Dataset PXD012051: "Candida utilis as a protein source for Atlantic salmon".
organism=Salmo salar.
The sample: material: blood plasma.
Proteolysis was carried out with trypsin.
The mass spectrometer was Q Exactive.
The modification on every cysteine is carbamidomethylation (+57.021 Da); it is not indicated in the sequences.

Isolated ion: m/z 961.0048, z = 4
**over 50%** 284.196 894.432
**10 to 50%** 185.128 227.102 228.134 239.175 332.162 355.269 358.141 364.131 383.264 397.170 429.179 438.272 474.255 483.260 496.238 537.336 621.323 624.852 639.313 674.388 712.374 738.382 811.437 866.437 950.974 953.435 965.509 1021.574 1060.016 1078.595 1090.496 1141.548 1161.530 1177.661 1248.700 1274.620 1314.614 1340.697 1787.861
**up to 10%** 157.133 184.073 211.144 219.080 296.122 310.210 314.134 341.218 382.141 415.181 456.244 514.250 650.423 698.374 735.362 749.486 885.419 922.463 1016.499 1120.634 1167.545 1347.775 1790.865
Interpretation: LAVVPEMAPLVQVLVYSMLPSETVIAHSMNFPTEK (almost certain)
Modifications: none
Theoretical neutral mass: 3839.9916 Da
Mass error: -0.4 ppm
Share of listed intensity explained: 73%
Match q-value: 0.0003
From protein: Alpha-2-macroglobulin isoform X1 (LOC106612536, A0ABM3FAW8)
Residues: 544-578
Organism: Salmo salar
Identified fragments: [(157.133, "a2"), (185.128, "b2"), (211.144, "internal-PL"), (219.080, "internal-SM"), (227.102, "internal-PE"), (228.134, "internal-VQ"), (284.196, "b3"), (296.122, "internal-PSE-H2O"), (310.210, "internal-PLV"), (314.134, "internal-PSE"), (332.162, "internal-SML"), (341.218, "internal-LVQ"), (355.269, "a4"), (358.141, "internal-PEM"), (364.131, "internal-YSM-H2O"), (382.141, "internal-YSM"), (383.264, "b4"), (415.181, "internal-PSET"), (429.179, "internal-PEMA"), (438.272, "internal-PLVQ"), (456.244, "y4-H2O"), (474.255, "y4"), (514.250, "internal-PSETV"), (537.336, "internal-PLVQV"), (621.323, "y5"), (639.313, "internal-PEMAPL"), (650.423, "internal-PLVQVL"), (735.362, "y6"), (811.437, "b8"), (894.432, "y16++"), (950.974, "y17++"), (953.435, "y8"), (1016.499, "y18++"), (1021.574, "b10"), (1060.016, "y19++"), (1090.496, "y9"), (1120.634, "b11"), (1141.548, "y20++"), (1161.530, "y10"), (1248.700, "b12"), (1274.620, "y11"), (1347.775, "b13"), (1787.861, "y16")]